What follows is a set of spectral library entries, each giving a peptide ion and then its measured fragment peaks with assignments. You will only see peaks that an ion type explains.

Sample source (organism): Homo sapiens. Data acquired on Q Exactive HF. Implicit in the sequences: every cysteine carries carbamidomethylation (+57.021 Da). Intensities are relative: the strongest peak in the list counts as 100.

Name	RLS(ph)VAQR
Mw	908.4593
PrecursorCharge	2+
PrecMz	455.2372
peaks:
112.087(5) (imm(R-NH3))
175.119(11) (y1)
303.177(4) (y2)
406.248(100) (prec-H3PO4 2+)
509.319(4) (b5-H3PO4)
637.378(4) (b6-H3PO4)
655.387(2) (y6-H3PO4)
Est. probability: 99%